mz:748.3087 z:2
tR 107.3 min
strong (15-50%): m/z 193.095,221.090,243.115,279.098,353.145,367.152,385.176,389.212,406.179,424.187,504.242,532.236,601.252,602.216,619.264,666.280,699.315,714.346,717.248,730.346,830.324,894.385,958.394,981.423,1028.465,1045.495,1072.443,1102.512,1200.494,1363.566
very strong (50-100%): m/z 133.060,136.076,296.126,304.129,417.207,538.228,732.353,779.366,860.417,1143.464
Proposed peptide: S[+79.9663]FSLSDLQNAGYN
Match probability: 80%
Alternative assignments: SFS[+79.9663]LSDLQNAGYN [15%]
Neutral mass: 1494.603 Da
Ion assignments for the leading candidate:
133.060,y1
296.126,y2
353.145,y3
424.187,y4
538.228,y5
666.280,y6
779.366,y7
894.385,y8
981.423,y9
602.216,b5
717.248,b6
830.324,b7
958.394,b8
1072.443,b9
1143.464,b10
1200.494,b11
1363.566,b12
279.098,y2-17
304.129,b3-98
417.207,b4-98
504.242,b5-98
619.264,b6-98
732.353,b7-98
860.417,b8-98
1045.495,b10-98
1102.512,b11-98
699.315,parent-98(2+)
193.095,internal-GY-28
221.090,internal-GY
136.076,Imm-Y

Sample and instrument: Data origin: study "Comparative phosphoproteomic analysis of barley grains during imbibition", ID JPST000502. The sample: organism: Hordeum vulgare; strain: Golden Promise; material: embryo; extract: phosphopeptide enrichment (HAMMOC, titania). The digesting enzyme was trypsin. MS/MS acquired on TripleTOF 5600.